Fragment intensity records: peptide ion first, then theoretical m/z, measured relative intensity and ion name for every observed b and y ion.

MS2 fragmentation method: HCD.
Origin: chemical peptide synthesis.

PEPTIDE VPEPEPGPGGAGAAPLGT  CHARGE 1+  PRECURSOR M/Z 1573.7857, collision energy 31
326.171	9	b(3)
387.224	23	y(4)
458.261	7	y(5)
552.266	9	b(5)
706.341	10	b(7)
860.415	7	b(9)
868.452	20	y(11)
917.436	6	b(10)
925.474	7	y(12)
988.473	18	b(11)
1022.527	100	y(13)
1116.532	16	b(13)
1187.569	30	b(14)
1248.622	19	y(15)

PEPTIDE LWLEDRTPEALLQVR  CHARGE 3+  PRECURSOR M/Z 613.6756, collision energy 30
175.119	1	y(1)
258.169	1	y(4)(2+)
274.187	1	y(2)
300.171	14	b(2)
402.246	2	y(3)
413.255	1	b(3)
457.740	1	b(7)(2+)
463.277	1	y(8)(2+)
515.330	3	y(4)
570.788	1	b(9)(2+)
591.851	4	y(10)(2+)
606.306	1	b(10)(2+)
628.414	2	y(5)
649.365	10	y(11)(2+)
699.451	3	y(6)
713.886	25	y(12)(2+)
770.428	100	y(13)(2+)
813.425	1	b(6)
828.494	1	y(7)
863.468	17	y(14)(2+)
914.473	1	b(7)
925.547	2	y(8)
1026.594	1	y(9)
1140.568	1	b(9)
1211.605	1	b(10)
1324.690	1	b(11)

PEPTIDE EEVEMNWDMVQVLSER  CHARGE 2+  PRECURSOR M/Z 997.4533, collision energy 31
175.119	24	y(1)
259.092	55	b(2)
304.162	7	y(2)
358.161	20	b(3)
391.194	65	y(3)
487.203	25	b(4)
504.278	45	y(4)
603.346	34	y(5)
618.244	9	b(5)
731.405	59	y(6)
830.473	32	y(7)
961.514	46	y(8)
1076.541	100	y(9)
1262.620	75	y(10)
1376.663	92	y(11)
1507.703	37	y(12)
1636.746	10	y(13)

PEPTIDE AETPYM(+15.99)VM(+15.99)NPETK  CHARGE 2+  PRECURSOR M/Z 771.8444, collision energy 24
147.113	2	y(1)
201.087	12	b(2)
248.160	4	y(2)
302.135	8	b(3)
377.203	1	y(3)
399.187	1	b(4)
474.256	7	y(4)
491.223	1	y(8)(2+)
562.251	1	b(5)
572.754	3	y(9)(2+)
588.299	4	y(5)
621.281	100	y(10)(2+)
671.805	47	y(11)(2+)
709.286	1	b(6)
735.334	5	y(6)
736.326	1	y(12)(2+)
808.355	1	b(7)
834.403	5	y(7)
955.390	1	b(8)
981.438	4	y(8)
1069.433	1	b(9)
1144.501	3	y(9)
1241.554	12	y(10)
1295.528	1	b(11)
1342.602	2	y(11)
1396.576	1	b(12)

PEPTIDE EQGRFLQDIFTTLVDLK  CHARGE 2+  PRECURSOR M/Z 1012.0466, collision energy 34
147.113	100	y(1)
260.197	65	y(2)
375.224	31	y(3)
474.292	18	y(4)
487.738	27	b(8)(2+)
544.280	30	b(9)(2+)
617.814	14	b(10)(2+)
703.401	12	y(12)(2+)
731.383	15	b(6)
789.472	18	y(7)
859.442	19	b(7)
936.540	17	y(8)
947.525	29	y(16)(2+)
974.469	77	b(8)
1087.553	41	b(9)
1234.621	18	b(10)
1292.710	19	y(11)
1436.717	17	b(12)
1763.896	35	b(15)

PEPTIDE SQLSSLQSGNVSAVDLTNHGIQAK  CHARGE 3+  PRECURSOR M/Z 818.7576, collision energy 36
147.113	11	y(1)
216.098	100	b(2)
218.150	4	y(2)
329.182	25	b(3)
346.208	3	y(3)
416.214	3	b(4)
516.314	18	y(5)
598.325	4	y(11)(2+)
633.844	3	y(12)(2+)
653.373	18	y(6)
677.360	4	y(13)(2+)
767.416	10	y(7)
855.942	5	y(17)(2+)
868.464	9	y(8)
981.548	14	y(9)
1096.575	23	y(10)
1195.643	13	y(11)
1266.680	14	y(12)
1353.712	22	y(13)

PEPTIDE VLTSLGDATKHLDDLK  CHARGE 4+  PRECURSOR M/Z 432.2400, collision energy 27
147.113	18	y(1)
213.160	28	b(2)
260.197	70	y(2)
302.171	3	y(5)(2+)
314.207	2	b(3)
323.850	1	y(8)(3+)
347.529	4	y(9)(3+)
370.701	5	y(6)(2+)
375.224	10	y(3)
385.872	2	y(10)(3+)
401.239	2	b(4)
404.879	3	y(11)(3+)
434.748	2	y(7)(2+)
442.574	6	y(12)(3+)
471.584	6	y(13)(3+)
485.272	9	y(8)(2+)
490.251	7	y(4)
505.267	13	y(14)(3+)
514.324	1	b(5)
520.790	17	y(9)(2+)
542.961	2	y(15)(3+)
578.304	13	y(10)(2+)
603.335	9	y(5)
606.815	100	y(11)(2+)
663.357	76	y(12)(2+)
686.372	1	b(7)
706.873	64	y(13)(2+)
740.394	16	y(6)
757.396	16	y(14)(2+)
757.409	16	b(8)
868.489	4	y(7)
969.536	3	y(8)
1040.573	2	y(9)
1155.600	1	y(10)
1212.622	2	y(11)

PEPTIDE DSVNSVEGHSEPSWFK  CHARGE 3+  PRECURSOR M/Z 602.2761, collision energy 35
147.113	100	y(1)
203.066	47	b(2)
294.181	52	y(2)
302.135	6	b(3)
416.178	4	b(4)
480.261	16	y(3)
509.243	20	y(8)(2+)
537.754	18	y(9)(2+)
567.293	8	y(4)
651.809	14	y(11)(2+)
664.345	56	y(5)
695.325	30	y(12)(2+)
752.347	29	y(13)(2+)
793.388	15	y(6)
801.881	7	y(14)(2+)
880.420	34	y(7)
1017.479	9	y(8)
1074.500	20	y(9)
1203.543	15	y(10)